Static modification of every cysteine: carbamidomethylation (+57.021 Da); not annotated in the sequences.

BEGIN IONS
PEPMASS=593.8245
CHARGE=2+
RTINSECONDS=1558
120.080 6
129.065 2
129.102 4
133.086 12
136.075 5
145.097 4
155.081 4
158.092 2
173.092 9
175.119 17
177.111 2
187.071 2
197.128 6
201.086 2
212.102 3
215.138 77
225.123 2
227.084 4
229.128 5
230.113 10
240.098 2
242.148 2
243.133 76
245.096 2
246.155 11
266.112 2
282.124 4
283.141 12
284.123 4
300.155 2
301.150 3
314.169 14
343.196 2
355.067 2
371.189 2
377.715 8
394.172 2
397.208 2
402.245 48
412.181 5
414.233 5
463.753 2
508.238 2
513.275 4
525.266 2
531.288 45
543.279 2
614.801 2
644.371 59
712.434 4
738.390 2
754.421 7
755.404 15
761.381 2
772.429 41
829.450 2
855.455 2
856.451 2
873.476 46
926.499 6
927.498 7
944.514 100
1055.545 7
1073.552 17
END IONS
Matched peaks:
175.119	y(1) +R
246.155	y(2) +A
402.245	y(4) +GV
531.288	y(5) +E
644.371	y(6) +L
772.429	y(7) +Q
873.476	y(8) +T
944.514	y(9) +A
1073.552	y(10) +E
243.133	b(2) +LE
314.169	b(3) +A
543.279	b(5) +TQ
158.092	y(1)-NH3
229.128	y(2)-NH3
513.275	y(5)-H2O
754.421	y(7)-H2O
755.404	y(7)-NH3
377.715	y(7)-H2O(2+)
856.451	y(8)-NH3
926.499	y(9)-H2O
463.753	y(9)-H2O(2+)
1055.545	y(10)-H2O
225.123	b(2)-H2O
397.208	b(4)-H2O
525.266	b(5)-H2O
215.138	a(2)
145.097	internal-AT-CO
155.081	internal-AT-H2O
173.092	internal-AT
187.071	internal-EG
201.086	internal-EA
212.102	internal-TQ-H2O
230.113	internal-TQ
242.148	internal-QL
283.141	internal-ATQ-H2O
300.155	internal-LEG
301.150	internal-ATQ
343.196	internal-TQL
371.189	internal-QLE
414.233	internal-ATQL
927.498	y(9)-H2O isotope
Candidate peptides:
  LEATQLEGVAR	very high, 99%
Mods: none; Mass error: -0.8 ppm; Intensity explained: 89%; Cleavages seen: 9 of 10; Protein: Msx2-interacting protein (SPEN, Q96T58); Protein's organism: Homo sapiens; Observed mass: 1185.634 Da

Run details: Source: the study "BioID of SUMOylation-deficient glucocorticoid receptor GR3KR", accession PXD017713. Sample origin: Homo sapiens. Sample conditions: strain: Flp-In 293 T-REx; material: cells; genotype: BirA*-GR3KR SUMOylation-deficient glucocorticoid receptor (K277,293,703R), tetracycline-inducible; treatment: dexamethasone; time: 6 h; extract: Strep-Tactin biotin pull-down. Protease used: trypsin. Tandem mass spectra were obtained on LTQ Orbitrap Elite by means of HCD fragmentation.